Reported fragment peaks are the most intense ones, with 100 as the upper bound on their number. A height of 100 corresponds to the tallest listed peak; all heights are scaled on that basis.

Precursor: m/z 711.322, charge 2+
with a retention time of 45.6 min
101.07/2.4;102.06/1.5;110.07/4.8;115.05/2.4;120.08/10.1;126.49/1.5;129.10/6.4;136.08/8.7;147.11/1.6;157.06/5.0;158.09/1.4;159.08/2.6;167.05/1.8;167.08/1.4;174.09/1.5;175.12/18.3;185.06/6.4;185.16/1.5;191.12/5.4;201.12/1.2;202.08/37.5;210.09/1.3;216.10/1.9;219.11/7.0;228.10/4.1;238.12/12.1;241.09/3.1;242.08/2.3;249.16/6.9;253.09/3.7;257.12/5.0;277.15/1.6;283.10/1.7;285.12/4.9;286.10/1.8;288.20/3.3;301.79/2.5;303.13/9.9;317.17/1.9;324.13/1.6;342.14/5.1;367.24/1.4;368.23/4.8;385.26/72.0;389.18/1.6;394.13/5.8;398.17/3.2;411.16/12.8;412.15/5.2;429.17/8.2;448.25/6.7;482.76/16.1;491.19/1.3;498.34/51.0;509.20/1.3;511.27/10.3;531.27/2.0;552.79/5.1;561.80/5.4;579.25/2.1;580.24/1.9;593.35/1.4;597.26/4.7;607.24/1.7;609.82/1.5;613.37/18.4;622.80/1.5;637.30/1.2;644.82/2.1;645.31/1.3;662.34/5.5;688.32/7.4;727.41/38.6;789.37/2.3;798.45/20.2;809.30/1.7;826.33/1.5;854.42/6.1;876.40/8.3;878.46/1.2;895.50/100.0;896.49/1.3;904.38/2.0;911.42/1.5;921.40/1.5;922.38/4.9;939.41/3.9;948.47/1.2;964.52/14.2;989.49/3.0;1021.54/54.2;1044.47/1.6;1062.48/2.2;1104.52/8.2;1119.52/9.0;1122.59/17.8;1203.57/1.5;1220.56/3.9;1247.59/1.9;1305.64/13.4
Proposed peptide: SNTGS[+79.9663]PANDLPLR
Confidence in the match: confident
Modifications: phosphorylation on S5; Formula: C55H93N18O24P; Calculated monoisotopic mass: 1420.6348 Da; Intensity explained: 71%; Bonds covered: 10 of 12; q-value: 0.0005; Protein's organism: Sordaria macrospora; Neutral mass: 1420.629 Da
Fragment annotation:
895.50,y8
385.26,y3
1021.54,y10-H3PO4
498.34,y4
727.41,y6
202.08,b2
798.45,y7
613.37,y5
175.12,y1
1122.59,y11-H3PO4
482.76,y9-H3PO4++
964.52,y9-H3PO4
511.27,y10-H3PO4++
303.13,b3
1119.52,y10
429.17,b5-H3PO4
448.25,y8++
185.06,b2-NH3
662.34,precursor-H3PO4++
561.80,y11-H3PO4++
342.14,b4-H2O
285.12,b3-H2O
368.23,y3-NH3
597.26,b7-H3PO4
939.41,b10-H3PO4
1220.56,y11
288.20,y2
398.17,int. PAND
159.08,int. TG
216.10,int. NT
286.10,b3-NH3
826.33,b9-H3PO4
174.09,a2
367.24,y3-H2O
158.09,y1-NH3
878.46,y8-NH3

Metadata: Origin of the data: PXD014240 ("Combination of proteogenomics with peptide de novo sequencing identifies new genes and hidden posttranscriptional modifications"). Material from Sordaria macrospora was analysed. The sample: strain: R19027 (wild type); genotype: wild type; genome: PRJNA391581; material: mycelium; time: 7 days; medium: BMM liquid medium; method: trypsin digestion, pH 8. Proteins were cut into peptides with trypsin.